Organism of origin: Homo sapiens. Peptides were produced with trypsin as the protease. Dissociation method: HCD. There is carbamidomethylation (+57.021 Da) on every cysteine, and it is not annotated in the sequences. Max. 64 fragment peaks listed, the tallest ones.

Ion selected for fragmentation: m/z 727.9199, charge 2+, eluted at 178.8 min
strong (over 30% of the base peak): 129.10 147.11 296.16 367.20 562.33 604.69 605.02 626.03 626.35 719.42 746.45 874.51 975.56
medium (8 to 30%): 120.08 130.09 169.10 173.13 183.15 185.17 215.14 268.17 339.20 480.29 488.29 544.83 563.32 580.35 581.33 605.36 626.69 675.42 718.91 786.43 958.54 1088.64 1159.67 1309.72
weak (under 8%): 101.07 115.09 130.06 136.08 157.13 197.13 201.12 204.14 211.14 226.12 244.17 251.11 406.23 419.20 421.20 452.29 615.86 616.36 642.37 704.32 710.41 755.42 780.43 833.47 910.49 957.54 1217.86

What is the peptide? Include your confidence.
[-17.0265]-QLAALTQAIRTGTK
Probability correct: 0.99

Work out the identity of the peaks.
101.07 (Q immonium); 129.10 (y1-H2O+); 130.09 (y1-NH3+); 147.11 (y1+); 197.13 (a2+); 215.14 (LT internal); 268.17 (a3+); 296.16 (b3+); 339.20 (a4+); 367.20 (b4+); 406.23 (y4+); 452.29 (a5+); 480.29 (b5+); 488.29 (y9++); 544.83 (y10++); 562.33 (y5+); 563.32 (b6-H2O+); 580.35 (y11++); 581.33 (b6+); 615.86 (y12++); 616.36 (y12++ M+1); 675.42 (y6+); 718.91 (precursor-H2O++); 719.42 (precursor-H2O++ M+1); 746.45 (y7+); 780.43 (b8+); 874.51 (y8+); 957.54 (y9-H2O+); 958.54 (y9-NH3+); 975.56 (y9+); 1088.64 (y10+); 1159.67 (y11+)

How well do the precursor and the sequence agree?
The computed m/z is 727.9199; the error is therefore 0.0 ppm.

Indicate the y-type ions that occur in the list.
y1, y4, y5, y6, y7, y8, y9, y10, y11 and y12.

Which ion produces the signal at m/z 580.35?
Identity of m/z 580.35: y11++ - the last 11 residues (ALTQAIRTGTK), charge 2+.